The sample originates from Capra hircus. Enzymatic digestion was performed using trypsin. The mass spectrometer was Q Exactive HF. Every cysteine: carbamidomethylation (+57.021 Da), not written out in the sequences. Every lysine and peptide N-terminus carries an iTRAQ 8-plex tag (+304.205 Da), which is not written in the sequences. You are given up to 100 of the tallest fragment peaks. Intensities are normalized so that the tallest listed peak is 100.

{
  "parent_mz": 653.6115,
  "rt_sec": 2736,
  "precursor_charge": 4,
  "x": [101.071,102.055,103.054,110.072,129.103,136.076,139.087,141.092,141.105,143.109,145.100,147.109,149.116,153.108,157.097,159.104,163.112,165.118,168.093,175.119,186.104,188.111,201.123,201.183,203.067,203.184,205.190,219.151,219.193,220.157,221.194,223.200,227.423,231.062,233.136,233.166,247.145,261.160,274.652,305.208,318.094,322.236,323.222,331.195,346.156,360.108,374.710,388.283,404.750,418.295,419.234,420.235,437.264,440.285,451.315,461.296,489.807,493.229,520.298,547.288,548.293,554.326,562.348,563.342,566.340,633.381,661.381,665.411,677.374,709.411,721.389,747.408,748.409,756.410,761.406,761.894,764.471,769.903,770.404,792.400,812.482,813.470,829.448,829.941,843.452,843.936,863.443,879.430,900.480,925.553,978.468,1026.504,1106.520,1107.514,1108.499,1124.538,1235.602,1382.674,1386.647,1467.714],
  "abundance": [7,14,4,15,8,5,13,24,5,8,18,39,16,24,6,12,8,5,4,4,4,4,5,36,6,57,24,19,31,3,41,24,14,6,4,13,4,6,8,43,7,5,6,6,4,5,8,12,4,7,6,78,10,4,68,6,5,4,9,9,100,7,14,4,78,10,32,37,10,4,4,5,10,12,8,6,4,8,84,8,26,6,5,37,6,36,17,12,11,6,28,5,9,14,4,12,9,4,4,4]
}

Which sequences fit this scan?
DQLSDDEKFLFVDK, secure, 99%

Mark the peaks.
  451.315 y1 +K
  566.340 y2 +D
  665.411 y3 +V
  812.482 y4 +F
  925.553 y5 +L
  420.235 b1 +D
  548.293 b2 +Q
  661.381 b3 +L
  748.409 b4 +S
  863.443 b5 +D
  978.468 b6 +D
  1107.514 b7 +E
  770.404 b8(2+) +K
  843.936 b9(2+) +F
  900.480 b10(2+) +L
  761.406 b8-H2O(2+)
  761.894 b8-NH3(2+)
  520.298 a2
  633.381 a3
  201.123 internal LS
  203.067 internal SD
  247.145 internal FV
  261.160 internal FL
  318.094 internal SDD
  562.348 internal EK
  677.374 internal DEK
  709.411 internal EKF
  792.400 internal DDEK
  101.071 Imm-Q
  102.055 Imm-E
  305.208 whole tag

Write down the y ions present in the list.
y1, y2, y3, y4 and y5.

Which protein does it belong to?
Myosin-11 (MYH11, A0A452E5B5), residues 5 to 18; the same sequence is also encoded elsewhere (other genes: 1).

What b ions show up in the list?
b1, b2, b3, b4, b5, b6, b7, b8, b9 and b10.